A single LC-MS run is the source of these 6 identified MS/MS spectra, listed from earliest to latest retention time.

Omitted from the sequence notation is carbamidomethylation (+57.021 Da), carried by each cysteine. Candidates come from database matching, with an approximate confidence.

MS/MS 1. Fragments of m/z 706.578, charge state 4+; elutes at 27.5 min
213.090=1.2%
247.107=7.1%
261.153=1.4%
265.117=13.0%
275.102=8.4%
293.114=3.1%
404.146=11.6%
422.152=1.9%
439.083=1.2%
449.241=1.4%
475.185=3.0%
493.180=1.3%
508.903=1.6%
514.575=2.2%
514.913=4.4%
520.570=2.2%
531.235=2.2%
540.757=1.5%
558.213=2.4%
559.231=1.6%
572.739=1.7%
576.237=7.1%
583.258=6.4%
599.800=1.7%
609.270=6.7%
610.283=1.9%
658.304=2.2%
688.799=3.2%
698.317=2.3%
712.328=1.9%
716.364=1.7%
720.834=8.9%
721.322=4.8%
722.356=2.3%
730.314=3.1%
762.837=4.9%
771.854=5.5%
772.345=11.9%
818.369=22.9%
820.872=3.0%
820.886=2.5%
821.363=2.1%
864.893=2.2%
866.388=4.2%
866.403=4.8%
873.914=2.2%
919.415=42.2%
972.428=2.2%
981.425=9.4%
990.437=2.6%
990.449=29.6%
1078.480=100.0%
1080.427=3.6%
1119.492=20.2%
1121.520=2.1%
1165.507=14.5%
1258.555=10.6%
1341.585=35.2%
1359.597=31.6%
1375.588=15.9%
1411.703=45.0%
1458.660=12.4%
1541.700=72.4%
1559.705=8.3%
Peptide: NNHHGHNGYLNTVTVSPDGSLCTSGGK - 0.90
Intensity explained: 53%
Order taken from the database: N1-N11, G19-S20, T23-S24, G25-K27
Interpreted peaks: [(261.153, "y3"), (449.241, "y5"), (609.270, "y6"), (722.356, "y7"), (866.403, "y9"), (981.425, "y10"), (1078.480, "y11"), (1165.507, "y12"), (583.258, "y12 2+"), (1258.555, "b11"), (1359.597, "b12"), (1458.660, "b13"), (1559.705, "b14"), (520.570, "b14 3+"), (531.235, "y11-NH3 2+"), (1341.585, "b12-H2O"), (720.834, "b13-H2O 2+"), (721.322, "b13-NH3 2+"), (1541.700, "b14-H2O"), (771.854, "b14-NH3 2+"), (820.886, "b15-H2O 2+"), (864.893, "b16-NH3 2+")]

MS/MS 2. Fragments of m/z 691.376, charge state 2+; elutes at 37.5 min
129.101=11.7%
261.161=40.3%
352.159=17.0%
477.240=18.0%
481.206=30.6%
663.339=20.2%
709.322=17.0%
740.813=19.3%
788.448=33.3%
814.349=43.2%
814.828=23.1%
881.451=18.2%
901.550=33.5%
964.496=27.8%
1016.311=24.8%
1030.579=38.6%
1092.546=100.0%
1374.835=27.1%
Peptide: DVHEIVLVGGSTR - 0.90
Intensity explained: 31%
Order taken from the database: D1-H3, V6-V8, G9-R13
Interpreted peaks: [(477.240, "y5"), (788.448, "y8"), (901.550, "y9"), (1030.579, "y10"), (352.159, "b3"), (481.206, "b4")]

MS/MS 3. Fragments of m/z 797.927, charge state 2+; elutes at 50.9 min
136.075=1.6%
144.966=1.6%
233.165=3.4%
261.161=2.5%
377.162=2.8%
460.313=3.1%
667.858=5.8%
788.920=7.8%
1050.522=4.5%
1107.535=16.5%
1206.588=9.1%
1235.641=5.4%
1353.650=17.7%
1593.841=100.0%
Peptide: KLFVGGLSWETTEK - 0.90
Intensity explained: 31%
Order taken from the database: K1-L2, G6-K14
Interpreted peaks: [(1050.522, "y9"), (1107.535, "y10"), (1206.588, "y11"), (1353.650, "y12"), (788.920, "p-H2O 2+")]

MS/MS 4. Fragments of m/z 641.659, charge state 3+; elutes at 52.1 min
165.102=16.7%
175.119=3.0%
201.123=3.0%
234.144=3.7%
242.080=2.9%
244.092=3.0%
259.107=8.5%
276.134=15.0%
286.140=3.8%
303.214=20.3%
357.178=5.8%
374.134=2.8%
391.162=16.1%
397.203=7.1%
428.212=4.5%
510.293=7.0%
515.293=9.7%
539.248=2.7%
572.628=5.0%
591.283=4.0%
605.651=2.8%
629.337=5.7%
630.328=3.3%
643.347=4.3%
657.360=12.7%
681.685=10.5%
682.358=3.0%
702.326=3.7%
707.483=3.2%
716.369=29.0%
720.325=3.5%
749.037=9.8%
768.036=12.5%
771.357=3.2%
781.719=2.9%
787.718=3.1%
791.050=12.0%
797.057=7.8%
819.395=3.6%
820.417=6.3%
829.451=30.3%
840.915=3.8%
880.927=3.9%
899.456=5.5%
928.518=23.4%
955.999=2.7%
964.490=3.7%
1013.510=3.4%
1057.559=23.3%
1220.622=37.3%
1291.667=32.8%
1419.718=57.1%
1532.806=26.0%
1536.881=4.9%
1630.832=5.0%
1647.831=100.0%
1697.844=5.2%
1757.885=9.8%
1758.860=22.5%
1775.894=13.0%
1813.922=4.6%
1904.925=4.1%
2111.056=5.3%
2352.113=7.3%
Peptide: FQDLGAAYEVLSNPDKR - 0.99
Intensity explained: 69%
Order taken from the database: G5-A6, P14-D15
Interpreted peaks: [(175.119, "y1"), (303.214, "y2"), (515.293, "y4"), (629.337, "y5"), (716.369, "y6"), (829.451, "y7"), (928.518, "y8"), (1057.559, "y9"), (1220.622, "y10"), (1291.667, "y11"), (1419.718, "y13"), (1532.806, "y14"), (1647.831, "y15"), (1775.894, "y16"), (276.134, "b2"), (391.162, "b3"), (1757.885, "y16-H2O"), (1758.860, "y16-NH3"), (259.107, "b2-NH3"), (374.134, "b3-NH3"), (201.123, "LS internal"), (244.092, "QD internal"), (286.140, "DLG internal"), (357.178, "QDL internal")]

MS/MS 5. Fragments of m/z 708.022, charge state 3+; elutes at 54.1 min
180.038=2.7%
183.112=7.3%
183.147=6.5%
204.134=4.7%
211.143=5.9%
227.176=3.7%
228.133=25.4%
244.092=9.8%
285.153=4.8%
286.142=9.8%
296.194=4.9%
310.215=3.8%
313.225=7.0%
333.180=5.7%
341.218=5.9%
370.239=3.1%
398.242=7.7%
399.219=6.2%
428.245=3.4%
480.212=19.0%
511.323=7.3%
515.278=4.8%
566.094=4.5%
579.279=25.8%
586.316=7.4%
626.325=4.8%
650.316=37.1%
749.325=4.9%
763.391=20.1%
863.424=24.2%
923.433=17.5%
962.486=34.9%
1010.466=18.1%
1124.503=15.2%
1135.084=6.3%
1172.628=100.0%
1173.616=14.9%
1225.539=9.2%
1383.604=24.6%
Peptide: GAVIGIDLGTTNSCLAVM(ox)EGK - 0.99
Intensity explained: 45%
Order taken from the database: G1-V3, D7-T10, G20-K21
Interpreted peaks: [(204.134, "y2"), (333.180, "y3"), (480.212, "y4"), (579.279, "y5"), (650.316, "y6"), (763.391, "y7"), (923.433, "y8"), (1010.466, "y9"), (1124.503, "y10"), (1225.539, "y11"), (228.133, "b3"), (341.218, "b4"), (398.242, "b5"), (511.323, "b6"), (515.278, "y5-CH4SO"), (586.316, "y6-CH4SO"), (313.225, "a4")]

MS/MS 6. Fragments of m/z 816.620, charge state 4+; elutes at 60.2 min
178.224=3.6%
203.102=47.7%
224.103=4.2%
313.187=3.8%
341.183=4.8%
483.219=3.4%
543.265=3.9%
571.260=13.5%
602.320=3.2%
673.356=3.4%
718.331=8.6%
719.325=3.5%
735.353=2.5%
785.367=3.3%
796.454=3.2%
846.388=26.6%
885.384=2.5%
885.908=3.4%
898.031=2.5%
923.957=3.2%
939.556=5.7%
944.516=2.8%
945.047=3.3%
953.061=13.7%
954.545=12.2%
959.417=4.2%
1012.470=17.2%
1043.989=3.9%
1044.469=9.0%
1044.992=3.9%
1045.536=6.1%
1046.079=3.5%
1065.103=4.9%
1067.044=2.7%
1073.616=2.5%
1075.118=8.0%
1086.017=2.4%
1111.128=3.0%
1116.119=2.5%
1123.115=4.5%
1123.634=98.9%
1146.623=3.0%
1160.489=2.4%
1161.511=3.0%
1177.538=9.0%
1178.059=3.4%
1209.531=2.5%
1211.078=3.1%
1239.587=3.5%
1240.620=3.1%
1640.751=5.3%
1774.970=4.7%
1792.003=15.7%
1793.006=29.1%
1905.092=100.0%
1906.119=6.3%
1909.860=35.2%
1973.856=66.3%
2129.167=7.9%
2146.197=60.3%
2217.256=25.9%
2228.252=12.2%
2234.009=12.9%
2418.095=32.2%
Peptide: CPEALFQPSFLGM(ox)EACGIHETTYNSIM(ox)K - 0.90
Intensity explained: 30%
Order taken from the database: C1-L5, P8-S9, G12-M13, C16-I18, H19-K28
Interpreted peaks: [(1239.587, "y10"), (785.367, "y13 2+"), (1640.751, "y14"), (885.384, "y15 2+"), (1973.856, "y17"), (1043.989, "y18 2+"), (2234.009, "y19"), (2418.095, "y21"), (1209.531, "y21 2+"), (571.260, "b5"), (718.331, "b6"), (846.388, "b7"), (1177.538, "b10"), (1909.860, "y17-CH4SO"), (1012.470, "b9-H2O"), (543.265, "a5")]

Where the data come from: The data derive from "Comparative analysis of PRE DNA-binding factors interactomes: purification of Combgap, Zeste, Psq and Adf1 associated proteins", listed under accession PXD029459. In terms of species, the sample is from Drosophila melanogaster. Affinity purification coupled to mass spectrometry was used to identify proteins associated with four Polycomb Response Element DNA-binding factors (Combgap, Psq, Zeste and Adf1) in Drosophila. Nuclear extracts from S2 cells were immunoprecipitated with polyclonal antibodies against each factor or with non-immune rabbit IgG as a control, each in triplicate. Enzyme used for proteolysis: trypsin. Measured on Orbitrap Fusion Lumos.